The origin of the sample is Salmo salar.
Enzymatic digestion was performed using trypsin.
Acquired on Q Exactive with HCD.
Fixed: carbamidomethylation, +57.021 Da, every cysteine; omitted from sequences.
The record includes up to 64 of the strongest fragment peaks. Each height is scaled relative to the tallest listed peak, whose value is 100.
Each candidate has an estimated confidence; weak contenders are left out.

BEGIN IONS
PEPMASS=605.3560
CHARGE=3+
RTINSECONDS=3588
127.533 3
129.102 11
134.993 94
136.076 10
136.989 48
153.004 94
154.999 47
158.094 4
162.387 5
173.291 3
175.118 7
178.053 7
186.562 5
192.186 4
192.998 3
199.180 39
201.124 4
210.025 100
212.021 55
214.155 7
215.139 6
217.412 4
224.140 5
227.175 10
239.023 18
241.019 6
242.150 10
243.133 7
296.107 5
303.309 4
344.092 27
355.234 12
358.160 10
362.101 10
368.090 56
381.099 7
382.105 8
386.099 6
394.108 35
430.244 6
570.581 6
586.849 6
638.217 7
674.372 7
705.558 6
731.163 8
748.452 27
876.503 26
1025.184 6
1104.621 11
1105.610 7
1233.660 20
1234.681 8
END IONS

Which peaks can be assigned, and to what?
mz,ion
158.094,y(1)-NH3+
175.118,y(1)+
199.180,a(2)+
227.175,b(2)+
355.234,b(3)+
430.244,y(7)-NH3++
748.452,y(6)+
876.503,y(7)+
1104.621,y(9)+
1233.660,y(10)+
1234.681,b(11)-NH3+

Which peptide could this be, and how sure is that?
LIQLLEDIQANLFKR
Estimated confidence: secure, 99%
Alternatives: n/a

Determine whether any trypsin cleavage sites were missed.
After K14; 1 in total.

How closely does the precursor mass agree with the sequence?
The m/z should be 605.3560 in theory, so the error is 0.0 ppm.

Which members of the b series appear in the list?
b2 and b3.